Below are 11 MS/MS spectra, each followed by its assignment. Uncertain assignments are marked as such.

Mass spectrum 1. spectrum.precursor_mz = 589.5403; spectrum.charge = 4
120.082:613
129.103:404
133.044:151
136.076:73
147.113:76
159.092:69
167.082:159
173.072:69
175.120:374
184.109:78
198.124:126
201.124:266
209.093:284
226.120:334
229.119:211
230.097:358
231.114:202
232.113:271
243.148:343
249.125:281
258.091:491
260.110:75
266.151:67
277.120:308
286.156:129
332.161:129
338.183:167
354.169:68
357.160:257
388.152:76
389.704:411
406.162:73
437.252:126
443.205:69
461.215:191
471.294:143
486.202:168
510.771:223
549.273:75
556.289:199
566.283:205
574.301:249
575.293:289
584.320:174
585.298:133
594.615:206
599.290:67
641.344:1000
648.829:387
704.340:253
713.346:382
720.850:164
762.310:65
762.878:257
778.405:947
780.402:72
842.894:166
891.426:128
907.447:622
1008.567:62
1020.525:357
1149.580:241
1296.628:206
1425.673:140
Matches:
  NKW[+31.9898]IPC[+57.0215]VEFELEHGFVYR, probability 0.90
Molecular formula: C109H155N27O30S; Share of listed intensity explained: 83%; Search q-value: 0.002; Precursor neutral mass: 2354.132 Da
Marked peaks: 120.082 is imm. F; 133.044 is imm. C(cam); 136.076 is imm. Y; 159.092 is imm. W; 175.120 is y1+; 201.124 is int VE-CO; 226.120 is b2-NH3+; 229.119 is int VE; 230.097 is int PC[+57.0215]-CO; 231.114 is b3++; 243.148 is b2+; 249.125 is int EF-CO; 258.091 is int PC[+57.0215]; 277.120 is int EF; 332.161 is int W[+31.9898]I; 338.183 is y2+; 357.160 is int PC[+57.0215]V; 388.152 is int EFE-H2O; 389.704 is y6++; 406.162 is int EFE; 437.252 is y3+; 443.205 is b3-H2O+; 461.215 is b3+; 486.202 is int PC[+57.0215]VE; 510.771 is y8++; 556.289 is b4-H2O+; 566.283 is y9-H2O++; 574.301 is b4+; 575.293 is y9++; 584.320 is y4+; 594.615 is y14+++; 641.344 is y5+; 648.829 is y10++; 704.340 is y11-H2O++; 713.346 is y11++; 762.878 is y12++; 778.405 is y6+; 842.894 is y13++; 891.426 is y14++; 907.447 is y7+; 1020.525 is y8+; 1149.580 is y9+; 1296.628 is y10+; 1425.673 is y11+

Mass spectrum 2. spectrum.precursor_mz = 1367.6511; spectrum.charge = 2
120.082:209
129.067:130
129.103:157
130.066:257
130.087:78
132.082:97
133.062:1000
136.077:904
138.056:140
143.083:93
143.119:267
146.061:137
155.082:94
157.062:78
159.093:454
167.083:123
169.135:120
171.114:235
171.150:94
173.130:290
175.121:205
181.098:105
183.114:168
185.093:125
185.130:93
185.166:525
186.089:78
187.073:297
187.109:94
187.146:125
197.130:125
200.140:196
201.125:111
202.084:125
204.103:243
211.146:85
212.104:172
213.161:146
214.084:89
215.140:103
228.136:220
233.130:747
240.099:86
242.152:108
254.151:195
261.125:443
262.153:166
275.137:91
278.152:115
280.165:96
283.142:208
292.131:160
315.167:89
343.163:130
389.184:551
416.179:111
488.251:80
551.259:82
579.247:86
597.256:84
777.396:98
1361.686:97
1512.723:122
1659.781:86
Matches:
  GTAVNIQC[+57.0215]MVFGNMGDTSGTGVLFTR isolated at M+1, probability 0.55
  another sequence or form, probability 0.45
Precursor neutral mass: 2733.288 Da (M+1 peak)
Marked peaks: 120.082 is imm. F; 175.121 is y1+; 212.104 is b3-H2O+; 1512.723 is y15+; 1659.781 is y16+

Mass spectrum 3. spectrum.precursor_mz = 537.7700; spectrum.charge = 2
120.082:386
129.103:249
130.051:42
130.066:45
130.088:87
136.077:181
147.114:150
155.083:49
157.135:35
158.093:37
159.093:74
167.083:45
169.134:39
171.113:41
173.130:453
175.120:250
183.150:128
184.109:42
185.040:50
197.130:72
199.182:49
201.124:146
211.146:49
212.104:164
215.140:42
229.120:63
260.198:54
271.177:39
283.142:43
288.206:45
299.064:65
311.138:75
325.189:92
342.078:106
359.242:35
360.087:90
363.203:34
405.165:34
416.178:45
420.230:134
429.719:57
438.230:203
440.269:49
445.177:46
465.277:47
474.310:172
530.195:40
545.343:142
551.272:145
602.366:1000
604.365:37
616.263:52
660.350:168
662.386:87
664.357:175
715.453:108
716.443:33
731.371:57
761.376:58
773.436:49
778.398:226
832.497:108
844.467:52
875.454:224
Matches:
  C[+39.9949]SEIGASVLR, probability 0.70
  another sequence or form, probability 0.30
Precursor neutral mass: 1073.525 Da
Marked peaks: 158.093 is y1-NH3+; 175.120 is y1+; 271.177 is y2-NH3+; 288.206 is y2+; 342.078 is b3-H2O+; 360.087 is b3+; 474.310 is y4+; 530.195 is b5+; 545.343 is y5+; 602.366 is y6+; 715.453 is y7+

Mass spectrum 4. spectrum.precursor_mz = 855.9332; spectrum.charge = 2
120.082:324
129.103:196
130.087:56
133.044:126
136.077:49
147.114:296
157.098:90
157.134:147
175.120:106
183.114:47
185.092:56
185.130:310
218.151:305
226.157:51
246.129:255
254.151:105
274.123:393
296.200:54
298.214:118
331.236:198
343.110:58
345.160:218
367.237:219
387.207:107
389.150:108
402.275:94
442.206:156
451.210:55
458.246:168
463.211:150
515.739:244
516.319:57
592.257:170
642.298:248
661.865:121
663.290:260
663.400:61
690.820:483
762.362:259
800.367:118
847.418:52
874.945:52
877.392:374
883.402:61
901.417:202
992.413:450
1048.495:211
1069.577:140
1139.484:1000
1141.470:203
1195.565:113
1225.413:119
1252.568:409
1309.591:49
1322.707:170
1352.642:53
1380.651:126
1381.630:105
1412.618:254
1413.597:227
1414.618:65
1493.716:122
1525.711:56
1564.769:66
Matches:
  M[+15.9949]AST[-18.0106]PGVSATFFNALAK, probability 0.45
  M[+15.9949]AS[-18.0106]TPGVSATFFNALAK, probability 0.45
The fragments leave the site open.
Precursor neutral mass: 1709.852 Da
Marked peaks (top candidate): 120.082 is imm. F; 129.103 is y1-H2O+; 130.087 is y1-NH3+; 147.114 is y1+; 218.151 is y2+; 254.151 is int PGV; 331.236 is y3+; 389.150 is b4+; 402.275 is y4+; 516.319 is y5+; 642.298 is b7+; 661.865 is y13++; 663.400 is y6+; 800.367 is b9+; 847.418 is prec-NH3++; 883.402 is b10-H2O+; 901.417 is b10+; 1048.495 is b11+; 1069.577 is y10+; 1195.565 is b12+; 1309.591 is b13+; 1322.707 is y13+; 1352.642 is a14+; 1380.651 is b14+; 1493.716 is b15+; 1564.769 is b16+

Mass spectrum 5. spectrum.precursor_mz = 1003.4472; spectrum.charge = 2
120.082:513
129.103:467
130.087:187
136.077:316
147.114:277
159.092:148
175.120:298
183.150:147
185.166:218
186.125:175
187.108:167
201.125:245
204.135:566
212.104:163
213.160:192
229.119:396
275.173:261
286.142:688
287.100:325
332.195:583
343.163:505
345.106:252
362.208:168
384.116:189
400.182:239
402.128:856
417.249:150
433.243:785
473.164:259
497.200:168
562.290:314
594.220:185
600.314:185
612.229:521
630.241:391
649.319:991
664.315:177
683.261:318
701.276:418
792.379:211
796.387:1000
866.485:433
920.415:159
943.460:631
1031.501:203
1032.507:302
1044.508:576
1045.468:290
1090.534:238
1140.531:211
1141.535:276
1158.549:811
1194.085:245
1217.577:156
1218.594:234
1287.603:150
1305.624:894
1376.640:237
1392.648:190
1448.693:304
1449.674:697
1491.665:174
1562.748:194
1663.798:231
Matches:
  [+27.9949]-TVGGGDDAFNTFFSETGAGK, probability 0.85
  T[+27.9949]VGGGDDAFNTFFSETGAGK, probability 0.05
The fragments leave the site open.
Molecular formula: C87H124N22O33; Share of listed intensity explained: 66%; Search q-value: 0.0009; Precursor neutral mass: 2004.880 Da
Marked peaks (top candidate): 120.082 is imm. F; 129.103 is y1-H2O+; 130.087 is y1-NH3+; 147.114 is y1+; 186.125 is y2-H2O+; 187.108 is y2-NH3+; 201.125 is a2+; 204.135 is y2+; 229.119 is b2+; 275.173 is y3+; 286.142 is b3+; 287.100 is int GGGD; 332.195 is y4+; 343.163 is b4+; 345.106 is int GGDD; 400.182 is b5+; 433.243 is y5+; 497.200 is b6-H2O+; 562.290 is y6+; 612.229 is b7-H2O+; 630.241 is b7+; 649.319 is y7+; 683.261 is b8-H2O+; 701.276 is b8+; 796.387 is y8+; 943.460 is y9+; 1044.508 is y10+; 1140.531 is y11-H2O+; 1141.535 is y11-NH3+; 1158.549 is y11+; 1287.603 is y12-H2O+; 1305.624 is y12+; 1376.640 is y13+; 1491.665 is y14+

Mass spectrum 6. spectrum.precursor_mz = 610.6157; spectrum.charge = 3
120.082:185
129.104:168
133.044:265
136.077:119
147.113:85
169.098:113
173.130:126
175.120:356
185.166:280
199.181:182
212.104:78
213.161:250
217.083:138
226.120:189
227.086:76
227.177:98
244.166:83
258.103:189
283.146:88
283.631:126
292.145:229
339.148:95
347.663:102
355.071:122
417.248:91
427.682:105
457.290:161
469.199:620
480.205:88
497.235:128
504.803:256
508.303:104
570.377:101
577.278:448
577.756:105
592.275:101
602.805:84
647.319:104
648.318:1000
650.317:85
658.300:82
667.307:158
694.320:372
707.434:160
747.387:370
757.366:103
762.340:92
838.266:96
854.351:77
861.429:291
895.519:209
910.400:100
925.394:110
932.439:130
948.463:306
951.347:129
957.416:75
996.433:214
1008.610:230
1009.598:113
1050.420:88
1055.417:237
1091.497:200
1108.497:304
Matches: no reliable match
Precursor neutral mass: 1828.825 Da

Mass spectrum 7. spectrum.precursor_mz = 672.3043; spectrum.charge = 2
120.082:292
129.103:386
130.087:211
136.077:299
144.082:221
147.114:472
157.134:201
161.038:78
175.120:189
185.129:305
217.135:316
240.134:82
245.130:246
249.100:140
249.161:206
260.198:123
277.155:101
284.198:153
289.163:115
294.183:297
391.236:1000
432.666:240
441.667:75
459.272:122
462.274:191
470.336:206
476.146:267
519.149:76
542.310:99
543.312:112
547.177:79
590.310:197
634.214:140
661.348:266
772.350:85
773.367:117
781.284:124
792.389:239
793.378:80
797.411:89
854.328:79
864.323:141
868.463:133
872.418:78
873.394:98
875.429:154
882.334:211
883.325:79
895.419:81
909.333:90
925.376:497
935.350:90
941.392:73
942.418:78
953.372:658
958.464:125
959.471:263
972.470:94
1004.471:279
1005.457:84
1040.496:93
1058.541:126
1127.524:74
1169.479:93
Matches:
  M[+15.9949]S[-18.0106]SGDASFTAPFK, probability 0.70
  M[+15.9949]SS[-18.0106]GDASFTAPFK, probability 0.15
  another sequence or form, probability 0.15
The fragments leave the site open.
Precursor neutral mass: 1342.594 Da
Marked peaks (top candidate): 120.082 is imm. F; 129.103 is y1-H2O+; 130.087 is y1-NH3+; 147.114 is y1+; 277.155 is y2-NH3+; 294.183 is y2+; 391.236 is y3+; 462.274 is y4+; 476.146 is b5+; 547.177 is b6+; 634.214 is b7+; 781.284 is b8+; 797.411 is y7+; 864.323 is b9-H2O+; 868.463 is y8+; 882.334 is b9+; 925.376 is a10+; 935.350 is b10-H2O+; 953.372 is b10+; 1040.496 is y10+; 1127.524 is y11+

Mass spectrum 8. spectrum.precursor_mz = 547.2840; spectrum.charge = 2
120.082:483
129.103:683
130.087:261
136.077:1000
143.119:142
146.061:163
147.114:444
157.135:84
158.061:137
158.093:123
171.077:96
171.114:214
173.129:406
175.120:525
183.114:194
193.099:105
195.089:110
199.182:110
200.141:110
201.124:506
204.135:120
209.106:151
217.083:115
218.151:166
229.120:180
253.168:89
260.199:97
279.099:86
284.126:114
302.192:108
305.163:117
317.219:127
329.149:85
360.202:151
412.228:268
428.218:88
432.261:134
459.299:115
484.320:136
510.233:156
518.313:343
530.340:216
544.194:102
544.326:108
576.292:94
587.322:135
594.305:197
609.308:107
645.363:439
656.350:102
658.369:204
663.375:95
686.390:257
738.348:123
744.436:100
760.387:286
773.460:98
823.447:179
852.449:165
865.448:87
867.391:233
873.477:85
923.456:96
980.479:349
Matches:
  IGYDN[+0.9840]AAAVAK, probability 0.99
Molecular formula: C48H76N12O17; Share of listed intensity explained: 41%; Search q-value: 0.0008; Precursor neutral mass: 1092.553 Da
Marked peaks: 129.103 is y1-H2O+; 130.087 is y1-NH3+; 136.077 is imm. Y; 143.119 is a2+; 147.114 is y1+; 171.114 is b2+; 200.141 is y2-H2O+; 201.124 is y2-NH3+; 218.151 is y2+; 317.219 is y3+; 329.149 is int N[+0.9840]AAA; 459.299 is y5+; 530.340 is y6+; 645.363 is y7+; 760.387 is y8+; 923.456 is y9+; 980.479 is y10+

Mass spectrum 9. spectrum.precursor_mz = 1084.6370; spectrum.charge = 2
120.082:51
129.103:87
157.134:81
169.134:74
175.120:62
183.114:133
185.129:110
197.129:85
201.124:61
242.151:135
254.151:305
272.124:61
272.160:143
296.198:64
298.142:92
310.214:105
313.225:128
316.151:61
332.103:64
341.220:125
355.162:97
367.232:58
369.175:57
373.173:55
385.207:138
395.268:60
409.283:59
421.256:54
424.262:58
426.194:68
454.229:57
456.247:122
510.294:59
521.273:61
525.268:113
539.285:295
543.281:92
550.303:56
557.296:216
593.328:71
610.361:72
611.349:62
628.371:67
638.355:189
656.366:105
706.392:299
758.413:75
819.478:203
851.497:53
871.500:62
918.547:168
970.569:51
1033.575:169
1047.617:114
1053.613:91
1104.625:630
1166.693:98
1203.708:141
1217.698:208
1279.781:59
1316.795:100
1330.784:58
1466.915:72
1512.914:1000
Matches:
  ALGVDTVPVLVGPVSYLLLS[+27.9949]K, probability 0.45
  ALGVDTVPVLVGPVS[+27.9949]YLLLSK, probability 0.40
  another sequence or form, probability 0.15
The fragments leave the site open.
Precursor neutral mass: 2167.259 Da
Marked peaks (top candidate): 129.103 is y1-H2O+; 157.134 is a2+; 169.134 is int VP-CO; 183.114 is int TV-H2O; 185.129 is b2+; 197.129 is int VP; 201.124 is int TV; 242.151 is b3+; 254.151 is int VGP; 272.124 is int GVD; 296.198 is int VPV; 298.142 is int VDT-H2O; 310.214 is int PVL; 313.225 is a4+; 316.151 is int VDT; 341.220 is b4+; 373.173 is int GVDT; 409.283 is int VPVL; 456.247 is b5+; 539.285 is b6-H2O+; 557.296 is b6+; 628.371 is a7+; 638.355 is b7-H2O+; 656.366 is b7+; 851.497 is y7+; 1047.617 is y9+; 1104.625 is y10+; 1203.708 is y11+; 1316.795 is y12+; 1512.914 is y14+

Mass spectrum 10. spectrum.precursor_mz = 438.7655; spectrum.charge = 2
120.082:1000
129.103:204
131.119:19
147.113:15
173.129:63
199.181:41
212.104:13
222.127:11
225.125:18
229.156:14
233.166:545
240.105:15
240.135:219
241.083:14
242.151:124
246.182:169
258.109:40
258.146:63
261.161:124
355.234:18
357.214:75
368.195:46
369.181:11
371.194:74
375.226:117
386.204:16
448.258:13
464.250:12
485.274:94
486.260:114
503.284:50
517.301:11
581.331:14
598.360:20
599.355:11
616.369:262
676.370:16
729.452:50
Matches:
  FLLQEKV, probability 0.90
Molecular formula: C42H69N9O11; Share of listed intensity explained: 87%; Precursor neutral mass: 875.516 Da
Marked peaks: 120.082 is imm. F; 229.156 is y2-NH3+; 233.166 is a2+; 240.135 is int EK-H2O; 242.151 is int LQ; 246.182 is y2+; 258.109 is int QE; 258.146 is int EK; 261.161 is b2+; 355.234 is int LLQ; 357.214 is y3-H2O+; 368.195 is int QEK-H2O; 371.194 is int LQE; 375.226 is y3+; 386.204 is int QEK; 485.274 is b4-NH3+; 486.260 is y4-NH3+; 503.284 is y4+; 598.360 is y5-H2O+; 616.369 is y5+; 729.452 is y6+

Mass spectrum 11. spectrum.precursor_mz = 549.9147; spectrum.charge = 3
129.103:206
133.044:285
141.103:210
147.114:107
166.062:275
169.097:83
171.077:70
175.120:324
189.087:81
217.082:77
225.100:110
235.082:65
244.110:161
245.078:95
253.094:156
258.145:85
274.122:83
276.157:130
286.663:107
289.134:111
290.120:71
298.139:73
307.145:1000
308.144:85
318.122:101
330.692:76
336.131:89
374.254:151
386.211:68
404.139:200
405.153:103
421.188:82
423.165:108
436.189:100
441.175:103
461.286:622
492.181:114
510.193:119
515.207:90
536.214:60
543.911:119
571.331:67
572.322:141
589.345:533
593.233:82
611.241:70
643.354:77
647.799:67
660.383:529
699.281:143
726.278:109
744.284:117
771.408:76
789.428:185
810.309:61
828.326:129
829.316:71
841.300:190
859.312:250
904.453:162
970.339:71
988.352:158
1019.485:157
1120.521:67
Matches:
  [+27.9949]-HSTSSTDDEAQSAKR, probability 0.75
  HS[+27.9949]TSSTDDEAQSAKR, probability 0.10
  another sequence or form, probability 0.15
The fragments leave the site open.
Precursor neutral mass: 1646.722 Da
Marked peaks (top candidate): 166.062 is b1+; 171.077 is int ST-H2O; 175.120 is y1+; 189.087 is int ST; 217.082 is int TD; 225.100 is a2+; 235.082 is b2-H2O+; 245.078 is int DE; 253.094 is b2+; 286.663 is y5-NH3++; 330.692 is y6++; 336.131 is b3-H2O+; 374.254 is y3+; 386.211 is y7-H2O++; 423.165 is b4-H2O+; 441.175 is b4+; 461.286 is y4+; 510.193 is b5-H2O+; 543.911 is prec-H2O+++; 571.331 is y5-H2O+; 572.322 is y5-NH3+; 589.345 is y5+; 611.241 is b6-H2O+; 643.354 is y6-NH3+; 647.799 is y12++; 660.383 is y6+; 726.278 is b7-H2O+; 744.284 is b7+; 771.408 is y7-H2O+; 789.428 is y7+; 841.300 is b8-H2O+; 859.312 is b8+; 904.453 is y8+; 970.339 is b9-H2O+; 988.352 is b9+; 1019.485 is y9+; 1120.521 is y10+

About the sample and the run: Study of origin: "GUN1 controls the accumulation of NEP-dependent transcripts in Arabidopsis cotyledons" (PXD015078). The sample was sourced from Arabidopsis thaliana. Soluble proteins from ground 6 DAS seedlings in HEPES buffer, short SDS-PAGE, in-gel trypsin digestion; nanoLC on a 40 cm C18 column, 60 min gradient, Q Exactive HF DDA (top 30). Proteins were subjected to digestion with trypsin.